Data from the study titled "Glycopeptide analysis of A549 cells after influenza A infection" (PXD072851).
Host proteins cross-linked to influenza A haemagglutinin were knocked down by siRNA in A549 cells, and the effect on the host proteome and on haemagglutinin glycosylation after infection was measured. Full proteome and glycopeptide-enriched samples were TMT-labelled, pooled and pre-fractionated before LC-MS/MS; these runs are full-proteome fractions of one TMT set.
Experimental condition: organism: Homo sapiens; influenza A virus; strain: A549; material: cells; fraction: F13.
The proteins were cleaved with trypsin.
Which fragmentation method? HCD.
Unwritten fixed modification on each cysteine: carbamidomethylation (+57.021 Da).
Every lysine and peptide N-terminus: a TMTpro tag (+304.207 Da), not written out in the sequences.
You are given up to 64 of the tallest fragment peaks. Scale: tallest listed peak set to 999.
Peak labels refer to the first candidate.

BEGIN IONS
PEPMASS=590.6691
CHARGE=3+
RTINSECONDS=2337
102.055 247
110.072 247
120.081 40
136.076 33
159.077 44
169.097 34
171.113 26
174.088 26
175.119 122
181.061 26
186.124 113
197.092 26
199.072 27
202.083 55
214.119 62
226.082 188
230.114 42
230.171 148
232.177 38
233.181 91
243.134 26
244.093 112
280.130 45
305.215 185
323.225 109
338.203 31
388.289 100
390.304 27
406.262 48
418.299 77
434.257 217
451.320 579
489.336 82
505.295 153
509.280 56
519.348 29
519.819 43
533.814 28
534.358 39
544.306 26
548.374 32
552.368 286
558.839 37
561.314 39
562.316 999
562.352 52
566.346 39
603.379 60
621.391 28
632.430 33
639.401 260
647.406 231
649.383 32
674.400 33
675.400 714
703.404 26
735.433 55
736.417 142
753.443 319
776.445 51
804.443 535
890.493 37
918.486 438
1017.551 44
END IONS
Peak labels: [(451.320, "y1 +K"), (552.368, "y2 +T"), (639.401, "y3 +S"), (753.443, "y4 +N"), (434.257, "b1 +E"), (505.295, "b2 +A"), (562.316, "b3 +G"), (675.400, "b4 +I"), (804.443, "b5 +E"), (918.486, "b6 +N"), (1017.551, "b7 +V"), (534.358, "y2-H2O"), (621.391, "y3-H2O"), (735.433, "y4-H2O"), (736.417, "y4-NH3"), (544.306, "b3-H2O"), (406.262, "a1"), (647.406, "a4"), (776.445, "a5"), (890.493, "a6"), (171.113, "int. GI"), (174.088, "int. NS-CO"), (186.124, "int. NV-CO"), (202.083, "int. NS"), (214.119, "int. NV"), (226.082, "int. EN-H2O"), (243.134, "int. IE"), (244.093, "int. EN"), (102.055, "immonium E"), (305.215, "cleaved tag")]
Peptide: EAGIENVNSTK - very strong
Modified residues: only the fixed ones; Error: +2.2 ppm; Cleavages seen: 10 of 10; From protein: ATP-binding cassette sub-family C member 2 (ABCC2, Q92887); Taxon: Homo sapiens; Neutral mass: 1768.985 Da